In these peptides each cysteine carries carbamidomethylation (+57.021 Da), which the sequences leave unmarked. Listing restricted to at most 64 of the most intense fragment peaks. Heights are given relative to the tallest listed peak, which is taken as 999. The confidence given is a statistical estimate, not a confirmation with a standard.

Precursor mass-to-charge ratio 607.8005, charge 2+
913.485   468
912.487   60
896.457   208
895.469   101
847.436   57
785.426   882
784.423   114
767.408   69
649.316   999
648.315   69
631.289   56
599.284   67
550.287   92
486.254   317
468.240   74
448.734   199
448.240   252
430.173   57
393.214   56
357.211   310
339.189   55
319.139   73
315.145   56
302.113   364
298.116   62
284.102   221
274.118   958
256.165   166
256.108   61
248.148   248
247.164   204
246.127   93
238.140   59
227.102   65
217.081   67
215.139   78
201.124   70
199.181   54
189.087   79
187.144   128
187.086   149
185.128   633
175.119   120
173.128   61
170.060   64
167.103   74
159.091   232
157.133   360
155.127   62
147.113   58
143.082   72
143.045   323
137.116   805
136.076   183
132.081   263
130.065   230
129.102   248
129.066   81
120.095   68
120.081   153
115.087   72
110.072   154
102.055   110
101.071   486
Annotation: 185.128 [y(1) +R[Label:13C(6)15N(4)]], 256.165 [y(2) +A], 357.211 [y(3) +T], 486.254 [y(4) +E], 649.316 [y(5) +Y], 785.426 [y(6) +K[Label:13C(6)15N(2)]], 393.214 [y(6)^2], 913.485 [y(7) +Q], 550.287 [y(8)^2 +W], 302.113 [b(2) +DW], 430.173 [b(3) +Q], 468.240 [y(4)-H2O], 767.408 [y(6)-H2O], 895.469 [y(7)-H2O], 896.457 [y(7)-NH3], 448.240 [y(7)-H2O^2], 448.734 [y(7)-NH3^2], 284.102 [b(2)-H2O], 274.118 [a(2)], 599.284 [precursor-NH3^2], 315.145 [internal-WQ], 101.071 [imm(Q)], 102.055 [imm(E)], 136.076 [imm(Y)], 159.091 [imm(W)]
ID: DWQK[Label:13C(6)15N(2)]YETAR[Label:13C(6)15N(4)]
Assignment confidence: 0.99
Modifications: a heavy SILAC label on K4 and a heavy SILAC label on R9
Calculated mass: 1213.5847 Da
Precursor error: +1.5 ppm
Matched intensity: 59%
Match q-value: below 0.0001
From protein: DNA topoisomerase 1 (TOP1, P11387)
Location: 440-448
Protein's organism: Homo sapiens

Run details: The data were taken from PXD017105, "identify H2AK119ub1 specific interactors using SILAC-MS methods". The sample analysed here came from Homo sapiens. Conditions of this sample: strain: HEK293T; material: nuclear extract pull-down; extract: mononucleosome pull-down, in-gel digest; bait: H2AK119ub1 mononucleosome and unmodified H2A mononucleosome mixed. Digest: trypsin. Data were collected with HCD fragmentation on Q Exactive.